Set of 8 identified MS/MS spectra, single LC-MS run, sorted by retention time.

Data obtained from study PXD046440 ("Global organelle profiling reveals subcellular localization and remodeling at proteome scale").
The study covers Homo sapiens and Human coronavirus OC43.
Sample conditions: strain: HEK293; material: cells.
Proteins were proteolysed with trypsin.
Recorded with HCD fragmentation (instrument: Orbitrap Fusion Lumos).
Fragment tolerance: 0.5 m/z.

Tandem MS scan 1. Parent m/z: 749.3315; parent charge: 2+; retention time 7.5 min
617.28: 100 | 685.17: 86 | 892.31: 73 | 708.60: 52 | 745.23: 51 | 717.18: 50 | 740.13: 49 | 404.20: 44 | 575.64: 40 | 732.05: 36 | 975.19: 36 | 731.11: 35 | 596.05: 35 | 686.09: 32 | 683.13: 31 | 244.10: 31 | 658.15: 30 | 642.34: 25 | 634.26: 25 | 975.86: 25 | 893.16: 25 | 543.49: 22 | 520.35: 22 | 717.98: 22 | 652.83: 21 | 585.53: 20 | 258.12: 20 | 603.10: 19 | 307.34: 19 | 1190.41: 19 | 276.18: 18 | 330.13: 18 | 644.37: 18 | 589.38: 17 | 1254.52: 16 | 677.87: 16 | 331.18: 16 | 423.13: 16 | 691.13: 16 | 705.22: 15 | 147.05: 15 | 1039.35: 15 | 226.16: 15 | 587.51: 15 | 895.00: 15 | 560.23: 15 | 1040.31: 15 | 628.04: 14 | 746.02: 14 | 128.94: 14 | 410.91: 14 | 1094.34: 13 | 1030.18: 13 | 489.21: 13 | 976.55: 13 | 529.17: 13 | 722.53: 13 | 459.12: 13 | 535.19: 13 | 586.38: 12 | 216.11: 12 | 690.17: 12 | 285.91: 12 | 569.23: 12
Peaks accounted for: {"y(1)": 147.05, "a(2)": 216.11, "b(2)": 244.10, "y(3)": 404.20, "b(4)": 459.12, "y(8)^2": 520.35, "y(4)": 560.23, "y(5)": 617.28, "y(10)^2": 628.04, "y(11)^2": 685.17, "precursor-18^2": 740.13, "y(6)": 745.23, "y(7)": 892.31, "y(7) 13C": 893.16, "y(8)": 1039.35, "b(9)": 1094.34, "y(10)": 1254.52}
Candidate: ENSQM[Oxidation]FQGRPC[Carbamidomethyl]K
Estimated probability: 99%
Molecular formula: C60H96N20O21S2 | Bonds covered: 9 of 11 | Source protein: Carboxypeptidase D (CPD, O75976) | Order not fixed by the main ion series: S3-Q4, P10-C11

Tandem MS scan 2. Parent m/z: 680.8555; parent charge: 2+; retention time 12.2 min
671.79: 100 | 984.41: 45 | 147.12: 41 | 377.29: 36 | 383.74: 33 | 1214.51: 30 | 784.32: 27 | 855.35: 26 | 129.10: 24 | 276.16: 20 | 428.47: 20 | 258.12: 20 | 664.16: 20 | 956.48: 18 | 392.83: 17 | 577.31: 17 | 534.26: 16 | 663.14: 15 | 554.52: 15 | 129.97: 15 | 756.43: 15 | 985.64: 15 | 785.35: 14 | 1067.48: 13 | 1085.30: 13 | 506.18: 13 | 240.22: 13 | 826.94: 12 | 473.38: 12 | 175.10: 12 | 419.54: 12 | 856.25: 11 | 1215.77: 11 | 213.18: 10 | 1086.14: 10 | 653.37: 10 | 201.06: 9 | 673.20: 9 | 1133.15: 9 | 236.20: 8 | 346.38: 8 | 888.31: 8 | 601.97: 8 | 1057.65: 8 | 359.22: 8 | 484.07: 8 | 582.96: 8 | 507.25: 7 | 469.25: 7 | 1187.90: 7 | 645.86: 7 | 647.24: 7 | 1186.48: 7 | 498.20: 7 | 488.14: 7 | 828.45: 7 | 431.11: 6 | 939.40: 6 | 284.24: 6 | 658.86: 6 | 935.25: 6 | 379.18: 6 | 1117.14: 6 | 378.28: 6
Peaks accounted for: {"a(1) or y(1)-18": 129.10, "y(1)": 147.12, "y(2)-18": 258.12, "y(2)": 276.16, "y(3)-18": 359.22, "y(3)": 377.29, "y(3) 13C": 378.28, "b(8)^2": 392.83, "b(5)": 473.38, "y(4)-18": 488.14, "y(4)": 506.18, "y(5)": 577.31, "b(7)-18": 653.37, "precursor-18^2": 671.79, "a(8)": 756.43, "b(8)": 784.32, "b(8) 13C": 785.35, "b(9)": 855.35, "b(9) 13C": 856.25, "y(8)": 888.31, "a(10)": 956.48, "b(10)": 984.41, "b(11)-18": 1067.48, "b(12)": 1214.51}
Candidate: RSASAPTLAETEK
Estimated probability: 99%
Molecular formula: C56H97N17O22 | Bonds covered: 6 of 12 | Source protein: Isoform 2 of Liprin-beta-1 (PPFIBP1, Q86W92-2) | Order not fixed by the main ion series: R1-A5, P6-L8

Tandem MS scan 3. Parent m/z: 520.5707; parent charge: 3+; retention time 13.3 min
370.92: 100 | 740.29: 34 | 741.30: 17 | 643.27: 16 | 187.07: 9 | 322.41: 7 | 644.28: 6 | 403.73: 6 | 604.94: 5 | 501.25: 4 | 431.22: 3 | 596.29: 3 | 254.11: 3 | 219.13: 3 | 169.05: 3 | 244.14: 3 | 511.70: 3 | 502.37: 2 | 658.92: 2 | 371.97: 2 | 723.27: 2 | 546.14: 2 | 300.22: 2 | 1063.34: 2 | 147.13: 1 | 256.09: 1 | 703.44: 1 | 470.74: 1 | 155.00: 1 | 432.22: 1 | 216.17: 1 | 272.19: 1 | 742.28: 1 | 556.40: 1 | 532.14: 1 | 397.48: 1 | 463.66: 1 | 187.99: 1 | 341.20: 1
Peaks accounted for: {"y(3)^2": 187.07, "b(2)": 254.11, "y(10)^2": 596.29, "b(11)^2": 643.27}
Candidate: RPDQM[Oxidation]EDGLEPEK
Estimated probability: 99%
Molecular formula: C63H102N18O26S | Bonds covered: 4 of 12 | Source protein: Kinesin-like protein KIFC1 (KIFC1, Q9BW19) | Order not fixed by the main ion series: R1-P2, Q4-E10, E12-K13

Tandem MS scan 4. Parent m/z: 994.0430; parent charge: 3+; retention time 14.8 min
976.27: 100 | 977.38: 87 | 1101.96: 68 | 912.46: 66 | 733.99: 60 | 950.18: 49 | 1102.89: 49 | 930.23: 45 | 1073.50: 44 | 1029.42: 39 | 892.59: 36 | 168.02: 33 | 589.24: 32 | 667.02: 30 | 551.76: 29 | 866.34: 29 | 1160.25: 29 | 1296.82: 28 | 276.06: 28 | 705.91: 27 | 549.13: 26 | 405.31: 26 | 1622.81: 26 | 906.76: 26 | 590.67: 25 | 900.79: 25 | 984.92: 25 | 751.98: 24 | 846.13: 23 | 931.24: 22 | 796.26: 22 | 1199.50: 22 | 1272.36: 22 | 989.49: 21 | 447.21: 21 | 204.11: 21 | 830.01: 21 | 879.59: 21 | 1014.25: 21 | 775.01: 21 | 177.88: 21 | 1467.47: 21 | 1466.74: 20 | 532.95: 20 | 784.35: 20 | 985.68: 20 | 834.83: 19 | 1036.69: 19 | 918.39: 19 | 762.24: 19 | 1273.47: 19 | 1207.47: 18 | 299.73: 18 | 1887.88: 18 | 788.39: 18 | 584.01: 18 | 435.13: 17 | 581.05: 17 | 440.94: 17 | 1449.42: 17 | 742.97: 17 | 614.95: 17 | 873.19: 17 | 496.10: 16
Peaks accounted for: {"b(4)": 549.13, "y(14)^2": 733.99, "b(15)-18^2 or b(15)-17^2": 846.13, "y(17)^2": 892.59, "y(25)^3": 918.39, "y(18)^2": 950.18, "b(17)^2": 976.27, "y(10)": 1029.42, "y(20)^2": 1073.50, "y(21)^2": 1101.96, "y(23)-18^2": 1207.47, "y(12)": 1272.36, "y(12) 13C": 1273.47, "y(24)^2": 1296.82, "y(14)": 1466.74}
Candidate: LDC[Carbamidomethyl]C[Carbamidomethyl]NDGC[Carbamidomethyl]SDSMVGHNEEASGHNGETK
Estimated probability: 90%
Molecular formula: C112H174N38O50S4 | Bonds covered: 10 of 26 | Source protein: Hamartin (TSC1, Q92574) | Order not fixed by the main ion series: L1-D2, N5-D6, C8-S9, S11-V13, G14-H15, N16-E17, E18-K27

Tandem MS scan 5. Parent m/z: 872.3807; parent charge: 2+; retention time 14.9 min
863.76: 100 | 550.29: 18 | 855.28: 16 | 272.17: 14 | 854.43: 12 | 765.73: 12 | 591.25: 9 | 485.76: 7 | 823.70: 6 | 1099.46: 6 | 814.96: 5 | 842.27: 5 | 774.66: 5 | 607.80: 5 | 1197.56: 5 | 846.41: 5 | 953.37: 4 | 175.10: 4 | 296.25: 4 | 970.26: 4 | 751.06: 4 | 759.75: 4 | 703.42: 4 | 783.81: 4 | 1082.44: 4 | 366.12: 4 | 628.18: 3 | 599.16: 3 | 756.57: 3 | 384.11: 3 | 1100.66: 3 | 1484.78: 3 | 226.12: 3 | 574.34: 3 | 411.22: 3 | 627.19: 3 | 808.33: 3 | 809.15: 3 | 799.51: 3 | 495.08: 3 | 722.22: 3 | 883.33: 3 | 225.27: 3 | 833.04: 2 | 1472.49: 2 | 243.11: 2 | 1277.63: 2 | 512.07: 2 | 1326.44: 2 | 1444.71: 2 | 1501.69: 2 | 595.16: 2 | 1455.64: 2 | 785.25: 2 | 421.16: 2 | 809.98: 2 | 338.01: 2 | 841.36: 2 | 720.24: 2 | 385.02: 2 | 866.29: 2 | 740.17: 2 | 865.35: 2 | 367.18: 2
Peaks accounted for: {"y(1)": 175.10, "b(2)-17": 226.12, "b(2)": 243.11, "y(2)": 272.17, "b(4)-17": 384.11, "y(3)-17": 411.22, "y(7)^2": 485.76, "y(8)^2": 550.29, "y(4)-17": 574.34, "y(4)": 591.25, "y(9)^2": 607.80, "b(6)-18": 627.19, "b(6)-17": 628.18, "y(5)": 720.24, "y(13)^2": 808.33, "precursor-18^2": 863.76, "y(6)-18": 865.35, "y(6)-17": 866.29, "y(6)": 883.33, "y(7)-17": 953.37, "y(8)-17": 1082.44, "y(8)": 1099.46, "y(8) 13C": 1100.66, "y(9)-17": 1197.56, "y(10)-17": 1326.44, "b(12)-17": 1455.64, "b(12)": 1472.49, "y(12)": 1501.69}
Candidate: QNGTEDESYEYRPR
Estimated probability: 99%
Molecular formula: C72H106N22O29 | Bonds covered: 10 of 13 | Source protein: Protein furry homolog-like (FRYL, O94915) | Order not fixed by the main ion series: G3-E5, Y11-R12

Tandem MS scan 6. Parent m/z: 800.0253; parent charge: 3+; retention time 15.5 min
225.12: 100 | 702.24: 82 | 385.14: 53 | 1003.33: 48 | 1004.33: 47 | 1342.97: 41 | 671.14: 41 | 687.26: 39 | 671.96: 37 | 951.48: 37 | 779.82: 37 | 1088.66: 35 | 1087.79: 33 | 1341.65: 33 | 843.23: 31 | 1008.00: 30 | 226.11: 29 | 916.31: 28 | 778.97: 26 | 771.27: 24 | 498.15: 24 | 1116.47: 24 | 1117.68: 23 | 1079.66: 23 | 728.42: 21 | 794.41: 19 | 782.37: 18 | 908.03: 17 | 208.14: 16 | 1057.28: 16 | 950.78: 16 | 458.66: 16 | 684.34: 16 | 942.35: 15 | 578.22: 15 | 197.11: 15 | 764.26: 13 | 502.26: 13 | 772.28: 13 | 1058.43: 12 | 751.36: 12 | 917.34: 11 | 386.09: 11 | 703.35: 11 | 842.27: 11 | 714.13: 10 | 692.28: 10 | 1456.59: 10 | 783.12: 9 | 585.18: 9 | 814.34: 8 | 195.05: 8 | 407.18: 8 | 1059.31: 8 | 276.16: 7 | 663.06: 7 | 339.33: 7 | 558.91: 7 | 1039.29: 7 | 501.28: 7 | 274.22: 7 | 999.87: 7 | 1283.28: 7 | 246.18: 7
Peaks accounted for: {"a(2)": 197.11, "b(2)": 225.12, "y(4)^2": 246.18, "b(3)": 385.14, "b(3) 13C": 386.09, "y(8)^2": 458.66, "b(4)": 498.15, "y(9)^2": 502.26, "y(10)^2": 558.91, "y(5)": 578.22, "b(5)": 585.18, "y(12)^2": 671.14, "y(6)": 692.28, "b(6)": 714.13, "y(13)^2": 728.42, "b(7)": 771.27, "b(7) 13C": 772.28, "y(14)^2": 778.97, "y(15)^2 or a(8)": 814.34, "b(8)": 842.27, "y(16)^2": 843.23, "y(8)": 916.31, "y(8) 13C": 917.34, "y(18)^2": 950.78, "y(9)": 1003.33, "b(10)-18": 1039.29, "b(10)": 1057.28, "b(10) 13C": 1058.43, "y(20)^2": 1087.79, "y(10)": 1116.47, "y(12)": 1341.65}
Candidate: SHC[Carbamidomethyl]LSEGATNPQISHSNSMQGR
Estimated probability: 99%
Molecular formula: C94H152N34O36S2 | Bonds covered: 15 of 21 | Source protein: Rho guanine nucleotide exchange factor TIAM1 (TIAM1, Q13009) | Order not fixed by the main ion series: S1-H2, P11-Q12, H15-S16, M19-R22

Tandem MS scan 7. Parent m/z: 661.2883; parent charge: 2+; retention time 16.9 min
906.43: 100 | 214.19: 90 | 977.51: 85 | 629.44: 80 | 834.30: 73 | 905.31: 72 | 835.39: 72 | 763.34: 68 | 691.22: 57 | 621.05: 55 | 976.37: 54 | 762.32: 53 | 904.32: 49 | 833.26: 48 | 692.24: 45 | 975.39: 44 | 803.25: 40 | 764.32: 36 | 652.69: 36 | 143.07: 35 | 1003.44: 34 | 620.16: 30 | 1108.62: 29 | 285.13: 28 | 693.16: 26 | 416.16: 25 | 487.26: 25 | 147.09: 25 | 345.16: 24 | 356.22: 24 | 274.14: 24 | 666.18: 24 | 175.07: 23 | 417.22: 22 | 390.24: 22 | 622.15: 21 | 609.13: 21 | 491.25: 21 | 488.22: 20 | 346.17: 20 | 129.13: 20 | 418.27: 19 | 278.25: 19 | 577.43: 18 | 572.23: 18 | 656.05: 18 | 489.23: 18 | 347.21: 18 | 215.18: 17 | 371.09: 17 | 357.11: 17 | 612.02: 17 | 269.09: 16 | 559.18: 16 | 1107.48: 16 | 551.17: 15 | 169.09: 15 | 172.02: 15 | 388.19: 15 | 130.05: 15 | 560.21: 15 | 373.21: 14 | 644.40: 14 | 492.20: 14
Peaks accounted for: {"y(1)-18": 129.13, "y(1)": 147.09, "b(2)": 172.02, "y(2)": 278.25, "y(3)-18": 373.21, "b(4)-18": 388.19, "y(4)": 551.17, "precursor-18^2": 652.69, "y(5)": 666.18, "y(6)": 803.25, "y(8)": 1003.44}
Candidate: NGM[Oxidation]SLHDC[Carbamidomethyl]LMK
Estimated probability: 90%
Molecular formula: C52H88N16O18S3 | Bonds covered: 7 of 10 | Source protein: RAF proto-oncogene serine/threonine-protein kinase (RAF1, P04049) | Order not fixed by the main ion series: N1-G2, S4-L5, C8-L9

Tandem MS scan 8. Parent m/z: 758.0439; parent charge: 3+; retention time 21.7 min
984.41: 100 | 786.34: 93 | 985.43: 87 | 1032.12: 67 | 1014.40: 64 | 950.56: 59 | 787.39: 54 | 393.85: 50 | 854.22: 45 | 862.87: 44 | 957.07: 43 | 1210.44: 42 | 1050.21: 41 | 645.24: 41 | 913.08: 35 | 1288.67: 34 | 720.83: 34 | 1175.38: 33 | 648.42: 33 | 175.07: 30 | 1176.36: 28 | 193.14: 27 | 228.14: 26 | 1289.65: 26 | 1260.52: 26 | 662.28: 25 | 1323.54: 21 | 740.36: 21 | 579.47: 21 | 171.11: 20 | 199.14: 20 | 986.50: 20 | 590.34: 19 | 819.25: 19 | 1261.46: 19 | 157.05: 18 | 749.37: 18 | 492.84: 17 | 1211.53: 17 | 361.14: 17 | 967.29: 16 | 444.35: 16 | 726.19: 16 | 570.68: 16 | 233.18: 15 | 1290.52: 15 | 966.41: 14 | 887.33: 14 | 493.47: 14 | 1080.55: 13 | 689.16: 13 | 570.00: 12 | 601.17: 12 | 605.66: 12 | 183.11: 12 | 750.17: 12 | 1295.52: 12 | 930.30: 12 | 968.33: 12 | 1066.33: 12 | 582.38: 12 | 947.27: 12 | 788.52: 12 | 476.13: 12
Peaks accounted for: {"b(2)-18": 157.05, "b(2)": 175.07, "b(3)-18": 228.14, "b(4)": 361.14, "y(7)^2": 393.85, "y(8)^2": 444.35, "y(4)": 476.13, "y(9)^2": 492.84, "y(5)": 590.34, "b(13)^2": 645.24, "y(6) or b(8)-18": 689.16, "y(7)": 786.34, "y(7) 13C": 787.39, "y(15)^2": 819.25, "y(16)^2": 862.87, "y(8)": 887.33, "y(17)^2": 913.08, "y(9)-18": 966.41, "y(9)": 984.41, "y(19)^2": 1014.40, "y(10)-17": 1080.55, "b(12)": 1175.38, "b(12) 13C": 1176.36, "b(13)": 1288.67, "b(13) 13C": 1289.65}
Candidate: SSADSTSARPSQIPTPVNNNTK
Estimated probability: 99%
Molecular formula: C92H154N30O37 | Bonds covered: 12 of 21 | Source protein: Adenomatous polyposis coli protein (APC, P25054) | Order not fixed by the main ion series: A8-Q12, P16-V17, N19-K22